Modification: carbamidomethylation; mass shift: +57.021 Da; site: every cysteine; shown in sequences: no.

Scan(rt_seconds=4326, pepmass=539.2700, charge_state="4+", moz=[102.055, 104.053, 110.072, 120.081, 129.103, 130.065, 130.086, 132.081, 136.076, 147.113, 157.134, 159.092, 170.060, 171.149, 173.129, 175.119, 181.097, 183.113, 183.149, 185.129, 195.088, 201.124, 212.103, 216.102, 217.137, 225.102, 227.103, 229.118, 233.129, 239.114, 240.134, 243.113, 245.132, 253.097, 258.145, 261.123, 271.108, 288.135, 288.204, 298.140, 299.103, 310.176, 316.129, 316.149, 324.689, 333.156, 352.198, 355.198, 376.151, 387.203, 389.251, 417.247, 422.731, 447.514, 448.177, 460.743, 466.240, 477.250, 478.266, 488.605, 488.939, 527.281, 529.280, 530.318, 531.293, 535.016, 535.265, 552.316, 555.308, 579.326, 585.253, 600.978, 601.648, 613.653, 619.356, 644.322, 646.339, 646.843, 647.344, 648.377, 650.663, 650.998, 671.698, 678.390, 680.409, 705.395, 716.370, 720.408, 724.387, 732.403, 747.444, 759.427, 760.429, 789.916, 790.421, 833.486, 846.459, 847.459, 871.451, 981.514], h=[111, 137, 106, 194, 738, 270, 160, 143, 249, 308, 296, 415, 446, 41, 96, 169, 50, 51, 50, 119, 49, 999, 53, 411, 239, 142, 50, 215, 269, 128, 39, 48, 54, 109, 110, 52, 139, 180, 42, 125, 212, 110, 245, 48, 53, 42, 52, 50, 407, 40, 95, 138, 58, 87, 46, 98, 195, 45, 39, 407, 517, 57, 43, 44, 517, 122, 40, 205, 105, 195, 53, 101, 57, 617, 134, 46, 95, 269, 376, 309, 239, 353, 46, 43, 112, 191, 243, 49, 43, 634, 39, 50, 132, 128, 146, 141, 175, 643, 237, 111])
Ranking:
#1 WEPYDPEKKWDKYTIR (confidence 0.99)
Modified residues: none | Chemical formula: C102H144N24O28 | Theoretical neutral mass: 2153.0582 Da | Mass error: -3.4 ppm | Cleavages seen: 12 of 15 | Taxon: Homo sapiens | Residues the ladder does not order: W1-E2, P6-E7, W10-D11
Marked peaks: 102.055 [imm E], 136.076 [imm Y], 159.092 [imm W], 175.119 [y1], 288.135 [a2], 288.204 [y2], 316.129 [b2], 355.198 [PEK internal], 376.151 [PYD internal], 389.251 [y3], 488.605 [y11^3], 488.939 [y11^3 isotope], 535.016 [p-17^4], 535.265 [p-17^4 isotope], 552.316 [y4], 555.308 [y8^2], 613.653 [y14^3], 619.356 [y9^2], 680.409 [y5], 732.403 [y11^2], 789.916 [y12^2], 790.421 [y12^2 isotope], 871.451 [y13^2], 981.514 [y7]

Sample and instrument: The sample originates from Homo sapiens. Protease for the digest: trypsin. The experiment used HCD for fragmentation.